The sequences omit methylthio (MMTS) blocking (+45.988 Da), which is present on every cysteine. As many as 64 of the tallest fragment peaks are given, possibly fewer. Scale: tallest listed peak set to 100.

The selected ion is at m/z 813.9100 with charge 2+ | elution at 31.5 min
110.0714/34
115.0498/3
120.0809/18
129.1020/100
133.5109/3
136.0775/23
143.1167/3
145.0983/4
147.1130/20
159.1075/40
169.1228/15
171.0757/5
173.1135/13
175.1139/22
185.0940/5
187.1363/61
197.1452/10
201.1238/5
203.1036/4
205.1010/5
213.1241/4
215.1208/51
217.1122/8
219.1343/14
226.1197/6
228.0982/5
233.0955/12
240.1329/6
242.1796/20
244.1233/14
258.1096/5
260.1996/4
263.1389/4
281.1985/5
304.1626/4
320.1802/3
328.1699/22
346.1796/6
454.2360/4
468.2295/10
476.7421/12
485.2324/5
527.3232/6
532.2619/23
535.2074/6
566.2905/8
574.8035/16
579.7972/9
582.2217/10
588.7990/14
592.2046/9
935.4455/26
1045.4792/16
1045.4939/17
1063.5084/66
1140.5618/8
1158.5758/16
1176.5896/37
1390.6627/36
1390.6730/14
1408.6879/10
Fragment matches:
m/z 1063.5084: b9
m/z 1176.5896: b10
m/z 935.4455: b8
m/z 532.2619: b9^2
m/z 328.1699: internal LMT-H2O
m/z 1045.4939: b9-H2O
m/z 1158.5758: b10-H2O
m/z 588.7990: b10^2
m/z 1390.6730: b12-H2O
m/z 219.1343: y2
m/z 468.2295: b8^2
m/z 1408.6879: b12
m/z 579.7972: b10-H2O^2
m/z 346.1796: internal LMT
m/z 485.2324: internal NEQL
m/z 201.1238: y2-H2O
m/z 320.1802: y3
Assignment: LKTTM[Oxidation]TNEQLMTIS [leaning]
Measured neutral mass: 1625.805 Da

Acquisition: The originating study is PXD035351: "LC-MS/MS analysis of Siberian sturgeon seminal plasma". The sample derives from Acipenser baerii. Recorded for this sample: material: seminal plasma; treatment: LH-RH injection. The digestion used trypsin. Which instrument? Orbitrap Exploris 480.